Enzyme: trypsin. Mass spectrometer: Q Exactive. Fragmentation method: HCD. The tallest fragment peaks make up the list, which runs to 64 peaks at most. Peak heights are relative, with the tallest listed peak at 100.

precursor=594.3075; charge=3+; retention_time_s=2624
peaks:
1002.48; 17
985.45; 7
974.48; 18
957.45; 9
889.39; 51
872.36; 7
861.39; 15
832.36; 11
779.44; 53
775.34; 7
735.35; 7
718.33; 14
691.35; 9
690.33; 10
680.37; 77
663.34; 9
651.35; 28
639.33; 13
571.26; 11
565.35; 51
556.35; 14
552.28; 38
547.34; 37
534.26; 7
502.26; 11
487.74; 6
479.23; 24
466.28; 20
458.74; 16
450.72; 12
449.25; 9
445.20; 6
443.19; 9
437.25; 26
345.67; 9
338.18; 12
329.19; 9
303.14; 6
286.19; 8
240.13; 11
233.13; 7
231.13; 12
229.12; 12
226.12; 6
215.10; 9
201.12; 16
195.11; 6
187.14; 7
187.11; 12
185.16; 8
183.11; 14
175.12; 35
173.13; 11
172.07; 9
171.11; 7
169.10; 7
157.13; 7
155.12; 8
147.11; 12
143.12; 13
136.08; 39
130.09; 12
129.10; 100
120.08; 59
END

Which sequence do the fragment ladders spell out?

The precursor ion (m/z 594.3075, charge 3+) has a neutral mass of 1779.901 Da.

y ions, from the C-terminus, starting at water plus a proton (19.018):
y1 147.11: +128.09 = K
y3 466.28: +319.17 = tentatively R + Y, order unknown
y4 565.35: +99.07 = V
y5 680.37: +115.02 = D
y6 779.44: +99.07 = V
End of the y ladder to MH+: 1001.47 = a gap, not read here

The b series goes from the N-terminus, and its starting value is a proton (1.007):
b 172.07: +171.06 = tentatively G + N, order unknown
b 443.19: +271.12 = tentatively D + R, order unknown
b 571.26: +128.07 = Q
b 718.33: +147.07 = F
b 832.36: +114.03 = N
b 889.39: +57.03 = G
b 1002.48: +113.09 = L/I

Result: {171.06}{271.12}QFNGLVDV{319.17}K, incomplete where a mass is shown. Mass does not tell L from I, so L stands for either.

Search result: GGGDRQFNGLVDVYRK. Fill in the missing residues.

171.06: GGG, 171.064 by calculation
271.12: DR, 271.128 by calculation
319.17: YR, 319.164 by calculation
Its calculated mass is 1779.902 Da, and the precursor gives 1779.901.

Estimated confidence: 0.99
Fragment annotation:
mz,ion
147.11,y1
466.28,y3
565.35,y4
680.37,y5
779.44,y6
172.07,b3
443.19,b5
571.26,b6
718.33,b7
832.36,b8
889.39,b9
445.20,b9++
1002.48,b10
129.10,y1-H2O
130.09,y1-NH3
286.19,y2-NH3
449.25,y3-NH3
663.34,y5-NH3
872.36,b9-NH3
985.45,b10-NH3
690.33,a7
861.39,a9
974.48,a10
143.12,int(GL-CO)
171.11,int(GL)
187.11,int(VD-CO)
215.10,int(VD)
534.26,int(DVYR)
120.08,imm(F)
136.08,imm(Y)